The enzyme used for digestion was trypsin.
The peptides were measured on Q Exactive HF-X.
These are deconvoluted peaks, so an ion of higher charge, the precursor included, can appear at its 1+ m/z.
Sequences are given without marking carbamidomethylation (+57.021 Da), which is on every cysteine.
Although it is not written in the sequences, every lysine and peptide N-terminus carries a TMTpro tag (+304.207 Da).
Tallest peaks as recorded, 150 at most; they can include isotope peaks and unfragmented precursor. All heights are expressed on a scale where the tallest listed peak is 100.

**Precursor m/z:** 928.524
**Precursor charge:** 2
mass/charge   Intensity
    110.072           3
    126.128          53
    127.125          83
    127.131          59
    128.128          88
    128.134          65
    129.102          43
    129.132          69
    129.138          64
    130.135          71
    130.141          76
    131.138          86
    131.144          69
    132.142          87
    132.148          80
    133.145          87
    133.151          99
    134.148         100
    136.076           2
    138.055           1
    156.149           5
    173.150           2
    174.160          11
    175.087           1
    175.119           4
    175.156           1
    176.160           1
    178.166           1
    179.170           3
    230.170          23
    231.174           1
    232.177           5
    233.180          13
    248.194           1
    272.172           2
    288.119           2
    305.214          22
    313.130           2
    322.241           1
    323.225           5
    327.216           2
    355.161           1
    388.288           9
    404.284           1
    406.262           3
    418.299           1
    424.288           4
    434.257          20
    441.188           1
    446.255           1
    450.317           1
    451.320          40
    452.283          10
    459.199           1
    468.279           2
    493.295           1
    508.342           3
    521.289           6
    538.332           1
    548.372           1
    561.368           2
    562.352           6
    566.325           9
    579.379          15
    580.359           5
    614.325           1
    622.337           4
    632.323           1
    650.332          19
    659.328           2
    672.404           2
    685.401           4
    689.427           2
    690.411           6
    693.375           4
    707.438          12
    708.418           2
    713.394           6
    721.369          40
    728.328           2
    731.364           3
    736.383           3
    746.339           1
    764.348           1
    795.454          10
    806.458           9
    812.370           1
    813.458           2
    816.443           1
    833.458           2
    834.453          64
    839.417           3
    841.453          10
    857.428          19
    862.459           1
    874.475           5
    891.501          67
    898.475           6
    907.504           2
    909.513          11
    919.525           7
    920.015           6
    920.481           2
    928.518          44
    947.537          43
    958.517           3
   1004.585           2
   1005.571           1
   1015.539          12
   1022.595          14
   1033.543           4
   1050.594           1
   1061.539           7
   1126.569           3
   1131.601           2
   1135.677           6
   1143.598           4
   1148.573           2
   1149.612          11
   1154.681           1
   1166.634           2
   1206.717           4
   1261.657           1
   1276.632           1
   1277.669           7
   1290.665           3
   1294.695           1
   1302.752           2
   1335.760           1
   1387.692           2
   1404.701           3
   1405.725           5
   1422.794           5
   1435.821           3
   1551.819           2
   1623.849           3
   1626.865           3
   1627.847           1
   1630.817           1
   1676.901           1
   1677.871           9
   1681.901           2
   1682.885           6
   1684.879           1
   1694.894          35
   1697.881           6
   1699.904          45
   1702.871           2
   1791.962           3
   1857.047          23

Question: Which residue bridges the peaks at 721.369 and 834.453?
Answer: A residue mass of 113.084, that of leucine or isoleucine (L/I), matches the observed gap of 113.084.

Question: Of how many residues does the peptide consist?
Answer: 10 amino acid residues.

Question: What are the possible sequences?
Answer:
1. ESEALLW(+15.99)QQK | 0.90

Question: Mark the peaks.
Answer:
126.128	reporter
127.125	reporter
127.131	reporter
128.128	reporter
128.134	reporter
129.132	reporter
129.138	reporter
130.135	reporter
130.141	reporter
131.138	reporter
131.144	reporter
132.142	reporter
132.148	reporter
133.145	reporter
133.151	reporter
134.148	reporter
288.119	internal SEA
305.214	intact tag
406.262	a1
434.257	b1
451.320	y1
459.199	internal W(+15.99)QQ
493.295	a2
521.289	b2
561.368	y2-H2O
562.352	y2-NH3
579.379	y2
622.337	a3
632.323	b3-H2O
650.332	b3
689.427	y3-H2O
690.411	y3-NH3
693.375	a4
707.438	y3
721.369	b4
806.458	a5
816.443	b5-H2O
834.453	b5
891.501	y4-H2O
909.513	y4
919.525	precursor-H2O 2+
920.015	precursor-NH3 2+
928.518	precursor 2+
947.537	b6
1005.571	y5-NH3
1022.595	y5
1131.601	b7-H2O
1135.677	y6
1149.612	b7
1206.717	y7
1277.669	b8
1335.760	y8
1405.725	b9
1422.794	y9

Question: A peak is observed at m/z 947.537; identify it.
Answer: The peak at m/z 947.537 comes from b6, that is, the first 6 residues (ESEALL), charge 1+.

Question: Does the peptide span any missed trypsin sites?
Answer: No, none.